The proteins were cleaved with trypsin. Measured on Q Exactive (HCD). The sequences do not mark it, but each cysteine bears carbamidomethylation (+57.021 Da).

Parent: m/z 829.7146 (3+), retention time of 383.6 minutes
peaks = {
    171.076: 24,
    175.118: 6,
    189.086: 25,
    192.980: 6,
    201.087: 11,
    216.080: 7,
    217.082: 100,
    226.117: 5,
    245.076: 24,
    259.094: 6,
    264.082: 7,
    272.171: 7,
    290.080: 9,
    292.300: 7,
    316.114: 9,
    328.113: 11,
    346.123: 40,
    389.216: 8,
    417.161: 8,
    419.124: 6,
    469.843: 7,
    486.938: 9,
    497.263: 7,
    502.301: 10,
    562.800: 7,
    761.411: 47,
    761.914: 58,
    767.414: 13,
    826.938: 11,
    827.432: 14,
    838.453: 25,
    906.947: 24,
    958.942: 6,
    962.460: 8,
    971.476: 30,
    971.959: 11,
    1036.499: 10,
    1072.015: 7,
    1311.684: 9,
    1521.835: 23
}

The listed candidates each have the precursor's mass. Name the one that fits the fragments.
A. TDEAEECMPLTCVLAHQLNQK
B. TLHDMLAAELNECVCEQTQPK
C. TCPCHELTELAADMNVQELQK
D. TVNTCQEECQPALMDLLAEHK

A
Count of matched b and y ions: 13 for A, 0 for B, 0 for C and 0 for D.

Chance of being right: 99%
Marked peaks: y3 at 389.216, y4 at 502.301, y6 at 767.414, y7 at 838.453, y11 at 1311.684, y13 at 1521.835, y13^2 at 761.411, y14^2 at 826.938, y15^2 at 906.947, y16^2 at 971.476, b2 at 217.082, b3 at 346.123, b4 at 417.161, y16-18^2 at 962.460, b3-18 at 328.113, a2 at 189.086, internal EA at 201.087, internal DE at 245.076, internal EE at 259.094, internal EC at 290.080, internal DEA at 316.114, internal EEC at 419.124, y13^2 13C at 761.914, y14^2 13C at 827.432